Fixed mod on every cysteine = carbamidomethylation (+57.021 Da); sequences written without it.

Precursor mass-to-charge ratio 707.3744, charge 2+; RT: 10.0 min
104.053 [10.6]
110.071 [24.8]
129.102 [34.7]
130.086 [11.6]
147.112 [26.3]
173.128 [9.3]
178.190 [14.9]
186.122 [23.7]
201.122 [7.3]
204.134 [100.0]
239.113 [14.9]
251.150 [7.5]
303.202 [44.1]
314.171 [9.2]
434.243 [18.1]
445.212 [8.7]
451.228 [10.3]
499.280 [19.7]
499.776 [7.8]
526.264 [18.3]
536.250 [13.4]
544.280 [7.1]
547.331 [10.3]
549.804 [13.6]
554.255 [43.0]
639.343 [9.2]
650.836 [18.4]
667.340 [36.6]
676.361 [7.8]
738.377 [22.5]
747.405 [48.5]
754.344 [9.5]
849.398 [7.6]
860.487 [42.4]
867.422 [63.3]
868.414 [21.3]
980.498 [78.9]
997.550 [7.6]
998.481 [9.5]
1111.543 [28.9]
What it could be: {"ISDTHLAEIMVGK": 0.99}
Mods: none
Molecular formula: C61H104N16O20S
Calculated mass: 1412.7334 Da
Precursor error: +0.6 ppm
Measured neutral mass: 1412.734 Da
Stretches of unproven order: none
What each peak is: M immonium (104.053); H immonium (110.071); y1-H2O (129.102); y1-NH3 (130.086); y1 (147.112); a2 (173.128); y2-H2O (186.122); b2 (201.122); y2 (204.134); internal-TH (239.113); internal-HL (251.150); y3 (303.202); internal-LAE (314.171); y4 (434.243); internal-AEIM (445.212); internal-HLAE (451.228); y9++ (499.280); a5 (526.264); b5-H2O (536.250); y5 (547.331); y10++ (549.804); b5 (554.255); a6 (639.343); y12++ (650.836); b6 (667.340); y6 (676.361); b7 (738.377); y7 (747.405); y8 (860.487); b8 (867.422); b9 (980.498); y9 (997.550); b10 (1111.543)

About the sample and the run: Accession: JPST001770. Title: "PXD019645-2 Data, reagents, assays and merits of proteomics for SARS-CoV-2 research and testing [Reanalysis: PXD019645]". Protease for the digest: trypsin. Which instrument? Orbitrap Fusion Lumos.